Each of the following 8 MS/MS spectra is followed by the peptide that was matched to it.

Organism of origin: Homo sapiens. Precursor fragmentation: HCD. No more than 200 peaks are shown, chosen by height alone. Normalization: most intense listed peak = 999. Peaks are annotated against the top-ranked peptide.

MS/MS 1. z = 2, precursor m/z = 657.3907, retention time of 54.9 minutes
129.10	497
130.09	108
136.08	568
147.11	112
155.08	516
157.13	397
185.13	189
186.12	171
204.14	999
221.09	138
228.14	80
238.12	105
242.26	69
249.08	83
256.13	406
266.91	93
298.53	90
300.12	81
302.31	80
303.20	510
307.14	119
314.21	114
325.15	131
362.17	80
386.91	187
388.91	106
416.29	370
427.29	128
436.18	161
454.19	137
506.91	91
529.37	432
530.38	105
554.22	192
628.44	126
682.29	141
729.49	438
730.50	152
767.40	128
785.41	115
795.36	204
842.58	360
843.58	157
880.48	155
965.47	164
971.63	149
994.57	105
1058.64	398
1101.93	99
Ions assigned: 147.11 [y1 +K]; 204.14 [y2 +G]; 303.20 [y3 +V]; 416.29 [y4 +L]; 529.37 [y5 +L]; 628.44 [y6 +V]; 729.49 [y7 +T]; 842.58 [y8 +L]; 971.63 [y9 +E]; 1058.64 [y10 +S]; 155.08 [b2 +PG]; 256.13 [b3 +T]; 785.41 [b8]; 129.10 [y1-18]; 130.09 [y1-17]; 186.12 [y2-18]; 238.12 [b3-18]; 325.15 [b4-18]; 454.19 [b5-18]; 767.40 [b8-18]; 880.48 [b9-18]; 228.14 [a3]; 314.21 [internal LTV]; 530.38 [y5 13C]; 730.50 [y7 13C]; 843.58 [y8 13C]
Match: PGTSELTVLLVGK
P(correct): 0.99

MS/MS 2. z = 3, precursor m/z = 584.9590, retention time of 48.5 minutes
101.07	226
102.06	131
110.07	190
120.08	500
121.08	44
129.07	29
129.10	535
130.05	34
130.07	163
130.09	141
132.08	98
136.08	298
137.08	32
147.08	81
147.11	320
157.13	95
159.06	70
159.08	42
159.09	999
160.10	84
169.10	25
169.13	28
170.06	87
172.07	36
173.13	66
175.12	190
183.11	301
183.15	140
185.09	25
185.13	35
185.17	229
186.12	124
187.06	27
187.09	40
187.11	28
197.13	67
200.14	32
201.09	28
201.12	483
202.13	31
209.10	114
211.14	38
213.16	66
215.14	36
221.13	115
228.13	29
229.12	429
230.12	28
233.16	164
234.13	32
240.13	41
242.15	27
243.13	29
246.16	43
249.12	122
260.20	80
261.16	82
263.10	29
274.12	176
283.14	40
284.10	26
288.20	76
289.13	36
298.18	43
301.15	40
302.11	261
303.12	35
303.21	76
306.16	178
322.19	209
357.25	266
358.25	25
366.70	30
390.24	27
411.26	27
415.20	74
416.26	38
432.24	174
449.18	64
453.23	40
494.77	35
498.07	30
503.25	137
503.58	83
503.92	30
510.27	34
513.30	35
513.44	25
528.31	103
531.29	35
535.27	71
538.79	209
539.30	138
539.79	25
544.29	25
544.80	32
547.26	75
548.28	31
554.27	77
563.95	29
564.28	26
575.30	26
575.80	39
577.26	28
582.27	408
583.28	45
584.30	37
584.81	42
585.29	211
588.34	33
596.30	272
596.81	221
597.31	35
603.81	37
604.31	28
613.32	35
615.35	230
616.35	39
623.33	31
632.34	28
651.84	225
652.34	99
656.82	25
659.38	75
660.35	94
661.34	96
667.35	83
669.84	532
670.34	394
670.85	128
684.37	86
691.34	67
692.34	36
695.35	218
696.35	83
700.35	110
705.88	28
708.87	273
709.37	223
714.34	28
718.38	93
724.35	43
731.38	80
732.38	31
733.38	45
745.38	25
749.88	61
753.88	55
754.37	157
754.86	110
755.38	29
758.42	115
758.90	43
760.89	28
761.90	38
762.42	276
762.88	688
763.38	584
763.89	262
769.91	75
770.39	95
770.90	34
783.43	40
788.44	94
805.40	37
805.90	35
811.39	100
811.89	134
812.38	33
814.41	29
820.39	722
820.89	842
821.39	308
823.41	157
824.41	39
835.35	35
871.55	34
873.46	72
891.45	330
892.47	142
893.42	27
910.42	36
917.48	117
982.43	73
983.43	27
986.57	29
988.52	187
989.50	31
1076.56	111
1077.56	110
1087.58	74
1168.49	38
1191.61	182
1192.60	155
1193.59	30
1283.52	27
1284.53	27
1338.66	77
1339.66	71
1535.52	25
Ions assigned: 147.11 [y1 +K]; 260.20 [y2 +I]; 357.25 [y3 +P]; 528.31 [y5 +GN]; 615.35 [y6 +S]; 762.42 [y7 +F]; 891.45 [y8 +E]; 1076.56 [y10 +GK]; 538.79 [y10^2]; 1191.61 [y11 +D]; 596.30 [y11^2]; 1338.66 [y12 +F]; 669.84 [y12^2]; 762.88 [y13^2 +W]; 820.39 [y14^2 +D]; 547.26 [y14^3]; 229.12 [b2 +ID]; 415.20 [b3 +W]; 129.10 [y1-18]; 130.09 [y1-17]; 873.46 [y8-18]; 753.88 [y13-18^2]; 754.37 [y13-17^2]; 811.39 [y14-18^2]; 811.89 [y14-17^2]; 201.12 [a2]; 172.07 [internal GN]; 183.15 [internal PI-28]; 186.12 [internal GK]; 211.14 [internal PI]; 263.10 [internal FD]; 274.12 [internal DW-28]; 301.15 [internal DGK]; 302.11 [internal DW]; 449.18 [internal DWF]; 102.06 [imm E]; 120.08 [imm F]; 159.09 [imm W]; 121.08 [imm F 13C]; 160.10 [imm W 13C]; 202.13 [a2 13C]; 303.12 [internal DW 13C]; 358.25 [y3 13C]; 539.30 [y10^2 13C]; 539.79 [y10^2 13C2]; 596.81 [y11^2 13C]; 597.31 [y11^2 13C2]; 616.35 [y6 13C]; 670.34 [y12^2 13C]; 670.85 [y12^2 13C2]; 754.86 [y13-17^2 13C]; 763.38 [y13^2 13C]; 763.89 [y13^2 13C2]; 812.38 [y14-17^2 13C]; 820.89 [y14^2 13C]; 821.39 [y14^2 13C2]; 1077.56 [y10 13C]; 1192.60 [y11 13C]; 1193.59 [y11 13C2]; 1339.66 [y12 13C]
Match: IDWFDGKEFSGNPIK
P(correct): 0.99

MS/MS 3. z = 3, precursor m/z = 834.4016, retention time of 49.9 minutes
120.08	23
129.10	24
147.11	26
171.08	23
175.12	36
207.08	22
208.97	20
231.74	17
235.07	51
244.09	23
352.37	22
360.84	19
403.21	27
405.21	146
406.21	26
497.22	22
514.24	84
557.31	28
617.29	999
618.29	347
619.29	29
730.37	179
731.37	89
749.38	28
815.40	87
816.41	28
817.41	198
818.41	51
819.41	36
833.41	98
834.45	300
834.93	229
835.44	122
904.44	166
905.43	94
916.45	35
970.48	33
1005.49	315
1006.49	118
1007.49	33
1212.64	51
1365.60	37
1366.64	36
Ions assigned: 175.12 [y1 +R]; 405.21 [y3 +TE]; 617.29 [y5 +PD]; 730.37 [y6 +I]; 817.41 [y7 +S]; 904.44 [y8 +S]; 1005.49 [y9 +T]; 235.07 [b2 +M(ox)S]; 171.08 [b2-64]; 514.24 [b5-18]; 815.40 [b8-18]; 207.08 [a2]; 406.21 [y3 13C]; 618.29 [y5 13C]; 619.29 [y5 13C2]; 731.37 [y6 13C]; 818.41 [y7 13C]; 819.41 [y7 13C2]; 1006.49 [y9 13C]; 1007.49 [y9 13C2]
Match: M(ox)SPSLSTITSTSSSITSSIPDTER
P(correct): 0.90

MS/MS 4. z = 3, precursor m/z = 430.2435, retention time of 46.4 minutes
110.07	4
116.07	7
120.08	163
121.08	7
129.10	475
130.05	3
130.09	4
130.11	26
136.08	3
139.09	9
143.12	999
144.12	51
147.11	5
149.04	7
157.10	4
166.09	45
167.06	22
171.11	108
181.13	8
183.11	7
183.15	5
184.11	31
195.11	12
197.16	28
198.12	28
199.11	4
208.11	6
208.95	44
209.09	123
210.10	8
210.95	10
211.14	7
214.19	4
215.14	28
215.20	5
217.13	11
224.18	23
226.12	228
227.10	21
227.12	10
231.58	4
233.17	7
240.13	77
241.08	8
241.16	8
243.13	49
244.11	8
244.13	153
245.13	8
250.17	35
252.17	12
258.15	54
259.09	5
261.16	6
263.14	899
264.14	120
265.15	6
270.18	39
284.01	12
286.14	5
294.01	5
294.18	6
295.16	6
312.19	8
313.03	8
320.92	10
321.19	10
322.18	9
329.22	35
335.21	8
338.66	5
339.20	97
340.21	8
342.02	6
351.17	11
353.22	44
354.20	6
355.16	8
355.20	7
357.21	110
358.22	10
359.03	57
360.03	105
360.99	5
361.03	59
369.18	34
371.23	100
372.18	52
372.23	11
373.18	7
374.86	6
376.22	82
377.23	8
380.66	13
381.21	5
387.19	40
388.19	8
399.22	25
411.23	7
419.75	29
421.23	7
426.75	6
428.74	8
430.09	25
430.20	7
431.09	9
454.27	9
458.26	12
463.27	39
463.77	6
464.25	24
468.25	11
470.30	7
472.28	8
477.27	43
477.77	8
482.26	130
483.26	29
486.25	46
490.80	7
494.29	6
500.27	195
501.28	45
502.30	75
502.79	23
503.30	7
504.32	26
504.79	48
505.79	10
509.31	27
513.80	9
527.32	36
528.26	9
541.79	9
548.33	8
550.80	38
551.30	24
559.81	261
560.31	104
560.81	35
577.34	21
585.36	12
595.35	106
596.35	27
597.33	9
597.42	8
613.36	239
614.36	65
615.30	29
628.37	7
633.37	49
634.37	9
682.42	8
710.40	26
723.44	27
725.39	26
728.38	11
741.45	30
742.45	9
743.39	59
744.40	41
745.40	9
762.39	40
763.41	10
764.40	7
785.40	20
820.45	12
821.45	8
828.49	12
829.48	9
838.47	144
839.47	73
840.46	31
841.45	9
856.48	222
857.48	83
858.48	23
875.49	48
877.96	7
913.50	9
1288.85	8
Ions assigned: 166.09 [y1 +F]; 263.14 [y2 +P]; 376.22 [y3 +L]; 504.32 [y4 +K]; 633.37 [y5 +E]; 875.49 [y7 +LE]; 502.30 [y8^2 +K]; 559.81 [y9^2 +D]; 411.23 [y10^3 +L]; 171.11 [b2 +GL]; 286.14 [b3 +D]; 527.32 [b5 +KL]; 785.40 [b7 +EE]; 913.50 [b8 +K]; 513.80 [b9^2 +L]; 245.13 [y2-18]; 550.80 [y9-18^2]; 551.30 [y9-17^2]; 199.11 [b4-17^2]; 509.31 [b5-18]; 504.79 [b9-18^2]; 143.12 [a2]; 258.15 [a3]; 183.15 [internal LP-28]; 211.14 [internal LP]; 215.14 [internal LE-28]; 241.08 [internal EE-18]; 243.13 [internal LE]; 244.13 [internal DK]; 259.09 [internal EE]; 353.22 [internal KLE-18]; 357.21 [internal LDK]; 369.18 [internal EEK-18]; 371.23 [internal KLE]; 372.18 [internal LEE]; 387.19 [internal EEK]; 470.30 [internal LDKL]; 486.25 [internal DKLE]; 500.27 [internal KLEE]; 120.08 [imm F]; 121.08 [imm F 13C]; 144.12 [a2 13C]; 264.14 [y2 13C]; 265.15 [y2 13C2]; 358.22 [internal LDK 13C]; 373.18 [internal LEE 13C]; 377.23 [y3 13C]; 501.28 [internal KLEE 13C]; 560.31 [y9^2 13C]; 560.81 [y9^2 13C2]; 634.37 [y5 13C]
Match: GLDKLEEKLPF
P(correct): 0.99

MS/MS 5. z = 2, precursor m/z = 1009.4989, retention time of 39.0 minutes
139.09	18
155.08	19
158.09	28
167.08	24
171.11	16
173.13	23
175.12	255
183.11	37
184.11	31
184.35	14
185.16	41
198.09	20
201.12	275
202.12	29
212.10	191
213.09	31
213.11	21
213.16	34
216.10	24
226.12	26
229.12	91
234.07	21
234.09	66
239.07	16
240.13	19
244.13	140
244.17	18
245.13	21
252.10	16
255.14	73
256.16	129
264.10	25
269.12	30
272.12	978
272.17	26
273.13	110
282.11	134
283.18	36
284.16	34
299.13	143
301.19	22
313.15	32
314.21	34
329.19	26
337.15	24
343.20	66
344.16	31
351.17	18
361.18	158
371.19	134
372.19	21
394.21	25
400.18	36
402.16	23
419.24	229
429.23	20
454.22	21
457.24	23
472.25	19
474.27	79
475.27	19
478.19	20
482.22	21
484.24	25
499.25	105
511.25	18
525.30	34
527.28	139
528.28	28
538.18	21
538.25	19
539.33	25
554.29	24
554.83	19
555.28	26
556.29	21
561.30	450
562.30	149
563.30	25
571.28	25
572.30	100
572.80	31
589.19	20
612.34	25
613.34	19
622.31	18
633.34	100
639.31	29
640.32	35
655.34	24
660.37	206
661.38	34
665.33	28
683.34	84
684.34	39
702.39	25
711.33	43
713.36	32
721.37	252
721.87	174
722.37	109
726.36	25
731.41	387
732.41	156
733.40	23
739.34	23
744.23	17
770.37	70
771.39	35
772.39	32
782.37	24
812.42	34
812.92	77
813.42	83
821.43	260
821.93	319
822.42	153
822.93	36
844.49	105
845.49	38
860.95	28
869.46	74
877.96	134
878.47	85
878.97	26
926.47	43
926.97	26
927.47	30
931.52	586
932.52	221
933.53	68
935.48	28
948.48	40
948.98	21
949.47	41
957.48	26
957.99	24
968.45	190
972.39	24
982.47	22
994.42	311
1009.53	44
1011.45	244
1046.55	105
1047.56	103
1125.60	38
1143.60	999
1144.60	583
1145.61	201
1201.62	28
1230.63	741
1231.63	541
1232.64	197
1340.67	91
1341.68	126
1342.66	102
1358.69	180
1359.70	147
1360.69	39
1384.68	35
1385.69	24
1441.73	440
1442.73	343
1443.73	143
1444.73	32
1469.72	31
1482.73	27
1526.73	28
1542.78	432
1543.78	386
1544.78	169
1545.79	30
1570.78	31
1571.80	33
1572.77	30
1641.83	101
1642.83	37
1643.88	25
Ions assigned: 175.12 [y1 +R]; 361.18 [y3 +GE]; 474.27 [y4 +L]; 561.30 [y5 +S]; 660.37 [y6 +V]; 731.41 [y7 +A]; 844.49 [y8 +L]; 931.52 [y9 +S]; 1046.55 [y10 +D]; 1143.60 [y11 +P]; 572.30 [y11^2]; 1230.63 [y12 +S]; 1358.69 [y13 +Q]; 158.09 [y1-17]; 344.16 [y3-17]; 457.24 [y4-17]; 1125.60 [y11-18]; 1340.67 [y13-18]; 1441.73 [y14-18]; 721.37 [y14-18^2]; 1572.77 [y15-18]; 1526.73 [b15-18]; 171.11 [internal AV]; 173.13 [internal SL-28]; 183.11 [internal SL-18]; 185.16 [internal IV-28]; 198.09 [internal QS-18]; 201.12 [internal SL]; 213.09 [internal PD]; 213.16 [internal IV]; 216.10 [internal QS]; 229.12 [internal DI]; 313.15 [internal QSP]; 484.24 [internal PDSLA]; 475.27 [y4 13C]; 562.30 [y5 13C]; 563.30 [y5 13C2]; 572.80 [y11^2 13C]; 661.38 [y6 13C]; 721.87 [y14-18^2 13C]; 722.37 [y14-18^2 13C2]; 732.41 [y7 13C]; 845.49 [y8 13C]; 932.52 [y9 13C]; 933.53 [y9 13C2]; 1047.56 [y10 13C]; 1144.60 [y11 13C]; 1145.61 [y11 13C2]; 1231.63 [y12 13C]; 1232.64 [y12 13C2]; 1341.68 [y13-18 13C]; 1359.70 [y13 13C]; 1442.73 [y14-18 13C]; 1443.73 [y14-18 13C2]; 1444.73 [y14-18 13C3]
Match: (carb)-GDIVMTQSPDSLAVSLGER
P(correct): 0.99

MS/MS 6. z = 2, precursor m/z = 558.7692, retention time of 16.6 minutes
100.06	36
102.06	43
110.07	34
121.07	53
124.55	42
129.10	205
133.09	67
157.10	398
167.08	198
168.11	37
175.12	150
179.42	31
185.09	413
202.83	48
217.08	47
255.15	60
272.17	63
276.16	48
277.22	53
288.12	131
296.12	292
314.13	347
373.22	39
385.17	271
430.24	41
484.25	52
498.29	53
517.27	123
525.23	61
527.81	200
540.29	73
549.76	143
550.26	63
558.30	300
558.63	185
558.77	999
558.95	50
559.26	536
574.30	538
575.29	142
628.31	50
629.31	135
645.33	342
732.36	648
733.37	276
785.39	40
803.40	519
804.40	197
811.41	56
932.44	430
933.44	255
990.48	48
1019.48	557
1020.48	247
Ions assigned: 175.12 [y1 +R]; 272.17 [y2 +P]; 373.22 [y3 +T]; 430.24 [y4 +G]; 517.27 [y5 +S]; 574.30 [y6 +G]; 645.33 [y7 +A]; 732.36 [y8 +S]; 803.40 [y9 +A]; 932.44 [y10 +E]; 1019.48 [y11 +S]; 185.09 [b2 +PS]; 314.13 [b3 +E]; 385.17 [b4 +A]; 255.15 [y2-17]; 628.31 [y7-17]; 785.39 [y9-18]; 167.08 [b2-18]; 296.12 [b3-18]; 525.23 [b6-18]; 157.10 [a2]; 549.76 [prec-18^2]; 558.77 [prec^2]; 217.08 [internal SE]; 288.12 [internal SEA]; 102.06 [imm E]; 550.26 [prec-18^2 13C]; 733.37 [y8 13C]; 804.40 [y9 13C]; 933.44 [y10 13C]; 1020.48 [y11 13C]
Match: PSEASAGSGTPR
P(correct): 0.99

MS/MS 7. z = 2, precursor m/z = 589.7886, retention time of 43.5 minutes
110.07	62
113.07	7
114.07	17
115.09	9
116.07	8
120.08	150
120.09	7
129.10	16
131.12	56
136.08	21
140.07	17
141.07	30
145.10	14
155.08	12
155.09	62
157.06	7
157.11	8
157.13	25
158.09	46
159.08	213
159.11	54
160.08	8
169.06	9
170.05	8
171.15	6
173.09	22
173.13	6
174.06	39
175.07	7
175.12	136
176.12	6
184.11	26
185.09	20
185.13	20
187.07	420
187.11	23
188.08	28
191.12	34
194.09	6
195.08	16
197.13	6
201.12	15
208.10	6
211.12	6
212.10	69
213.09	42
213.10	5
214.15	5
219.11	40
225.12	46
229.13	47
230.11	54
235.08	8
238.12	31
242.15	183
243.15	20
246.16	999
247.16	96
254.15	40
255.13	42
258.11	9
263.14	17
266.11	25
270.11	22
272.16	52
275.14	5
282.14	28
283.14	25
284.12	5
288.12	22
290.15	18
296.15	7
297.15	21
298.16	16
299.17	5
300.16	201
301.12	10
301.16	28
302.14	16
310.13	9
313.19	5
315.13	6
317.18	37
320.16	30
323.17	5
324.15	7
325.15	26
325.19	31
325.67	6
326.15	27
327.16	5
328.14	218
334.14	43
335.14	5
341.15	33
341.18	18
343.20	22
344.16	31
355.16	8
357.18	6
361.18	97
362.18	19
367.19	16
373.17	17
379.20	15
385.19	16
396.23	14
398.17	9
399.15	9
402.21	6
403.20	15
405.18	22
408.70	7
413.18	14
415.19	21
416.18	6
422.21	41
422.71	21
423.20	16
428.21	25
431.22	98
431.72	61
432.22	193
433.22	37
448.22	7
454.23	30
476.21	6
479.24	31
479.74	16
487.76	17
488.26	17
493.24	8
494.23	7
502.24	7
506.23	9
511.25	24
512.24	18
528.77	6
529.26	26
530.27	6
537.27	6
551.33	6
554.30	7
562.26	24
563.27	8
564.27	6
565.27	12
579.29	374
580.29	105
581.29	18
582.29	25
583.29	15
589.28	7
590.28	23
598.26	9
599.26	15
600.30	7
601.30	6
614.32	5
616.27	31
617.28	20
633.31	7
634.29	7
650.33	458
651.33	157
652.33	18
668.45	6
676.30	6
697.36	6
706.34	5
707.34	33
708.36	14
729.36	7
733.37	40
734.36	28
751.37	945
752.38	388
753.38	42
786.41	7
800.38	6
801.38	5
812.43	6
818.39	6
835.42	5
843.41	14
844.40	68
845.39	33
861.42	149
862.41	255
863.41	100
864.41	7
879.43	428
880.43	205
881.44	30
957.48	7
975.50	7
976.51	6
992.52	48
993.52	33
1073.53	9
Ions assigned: 175.12 [y1 +R]; 246.16 [y2 +A]; 361.18 [y3 +D]; 432.22 [y4 +A]; 579.29 [y5 +F]; 290.15 [y5^2]; 650.33 [y6 +A]; 325.67 [y6^2]; 751.37 [y7 +T]; 879.43 [y8 +Q]; 992.52 [y9 +L]; 187.07 [b2 +DA]; 300.16 [b3 +L]; 428.21 [b4 +Q]; 529.26 [b5 +T]; 600.30 [b6 +A]; 157.11 [y1-18]; 158.09 [y1-17]; 229.13 [y2-17]; 344.16 [y3-17]; 415.19 [y4-17]; 562.26 [y5-17]; 733.37 [y7-18]; 367.19 [y7-18^2]; 861.42 [y8-18]; 862.41 [y8-17]; 431.22 [y8-18^2]; 487.76 [y9-18^2]; 169.06 [b2-18]; 282.14 [b3-18]; 511.25 [b5-18]; 512.24 [b5-17]; 582.29 [b6-18]; 729.36 [b7-18]; 159.08 [a2]; 272.16 [a3]; 145.10 [internal TA-28]; 155.08 [internal TA-18]; 157.13 [internal AL-28]; 173.09 [internal TA]; 185.13 [internal AL]; 191.12 [internal AF-28]; 212.10 [internal QT-18]; 214.15 [internal LQ-28]; 219.11 [internal AF]; 230.11 [internal QT]; 242.15 [internal LQ]; 258.11 [internal ADA]; 313.19 [internal ALQ]; 320.16 [internal TAF]; 325.19 [internal LQT-18]; 334.14 [internal FAD]; 343.20 [internal LQT]; 405.18 [internal AFAD]; 448.22 [internal QTAF]; 120.08 [imm F]; 160.08 [a2 13C]; 176.12 [y1 13C]; 188.08 [b2 13C]; 213.10 [internal QT-18 13C]; 243.15 [internal LQ 13C]; 247.16 [y2 13C]; 335.14 [internal FAD 13C]; 362.18 [y3 13C]; 431.72 [y8-18^2 13C]; 433.22 [y4 13C]; 488.26 [y9-18^2 13C]; 530.27 [b5 13C]; 563.27 [y5-17 13C]; 564.27 [y5-17 13C2]; 580.29 [y5 13C]; 581.29 [y5 13C2]; 651.33 [y6 13C]; 652.33 [y6 13C2]; 734.36 [y7-18 13C]; 752.38 [y7 13C]; 753.38 [y7 13C2]; 863.41 [y8-17 13C]; 864.41 [y8-17 13C2]; 880.43 [y8 13C]; 881.44 [y8 13C2]; 993.52 [y9 13C]
Match: DALQTAFADAR
P(correct): 0.90

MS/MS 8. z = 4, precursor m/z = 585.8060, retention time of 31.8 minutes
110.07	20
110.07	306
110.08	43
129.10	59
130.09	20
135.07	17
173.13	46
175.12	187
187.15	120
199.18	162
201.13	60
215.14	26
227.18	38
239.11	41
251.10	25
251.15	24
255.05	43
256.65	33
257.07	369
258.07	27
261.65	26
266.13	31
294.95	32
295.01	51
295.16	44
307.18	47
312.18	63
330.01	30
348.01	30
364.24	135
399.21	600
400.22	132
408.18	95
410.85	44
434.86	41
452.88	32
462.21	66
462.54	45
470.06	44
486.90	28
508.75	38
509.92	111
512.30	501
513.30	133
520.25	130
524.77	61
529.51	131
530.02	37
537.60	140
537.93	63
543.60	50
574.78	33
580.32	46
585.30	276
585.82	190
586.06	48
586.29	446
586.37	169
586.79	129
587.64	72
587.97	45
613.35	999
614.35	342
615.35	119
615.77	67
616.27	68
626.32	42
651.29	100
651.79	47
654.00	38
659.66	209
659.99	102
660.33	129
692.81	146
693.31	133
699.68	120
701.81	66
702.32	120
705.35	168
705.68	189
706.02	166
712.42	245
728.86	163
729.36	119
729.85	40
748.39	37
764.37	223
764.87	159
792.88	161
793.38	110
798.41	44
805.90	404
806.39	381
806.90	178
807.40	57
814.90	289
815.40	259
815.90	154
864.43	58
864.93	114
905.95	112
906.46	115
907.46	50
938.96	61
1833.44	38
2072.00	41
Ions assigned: 175.12 [y1 +R]; 312.18 [y2 +H]; 399.21 [y3 +S]; 512.30 [y4 +I]; 256.65 [y4^2]; 613.35 [y5 +T]; 307.18 [y5^2]; 712.42 [y6 +V]; 748.39 [y14^2]; 587.64 [y17^3 +GAH]; 659.66 [y19^3 +TD]; 705.35 [y20^3 +H]; 227.18 [b2 +LL]; 364.24 [b3 +H]; 580.32 [b5 +TD]; 728.86 [b14^2]; 764.37 [b15^2 +A]; 509.92 [b15^3]; 814.90 [b16^2 +T]; 543.60 [b16^3]; 864.43 [b17^2 +V]; 295.16 [y2-17]; 805.90 [b16-18^2]; 905.95 [b18-18^2]; 199.18 [a2]; 173.13 [internal TV-28]; 187.15 [internal TI-28]; 201.13 [internal TV]; 215.14 [internal TI]; 239.11 [internal HT]; 251.15 [internal LH]; 266.13 [internal GAH]; 110.07 [imm H]; 400.22 [y3 13C]; 513.30 [y4 13C]; 587.97 [y17^3 13C]; 614.35 [y5 13C]; 615.35 [y5 13C2]; 659.99 [y19^3 13C]; 660.33 [y19^3 13C2]; 705.68 [y20^3 13C]; 706.02 [y20^3 13C2]; 729.36 [b14^2 13C]; 729.85 [b14^2 13C2]; 764.87 [b15^2 13C]; 806.39 [b16-18^2 13C]; 806.90 [b16-18^2 13C2]; 807.40 [b16-18^2 13C3]; 815.40 [b16^2 13C]; 815.90 [b16^2 13C2]; 864.93 [b17^2 13C]; 906.46 [b18-18^2 13C]
Match: LLHTDGAHERPGGDATVTISHR
P(correct): 0.99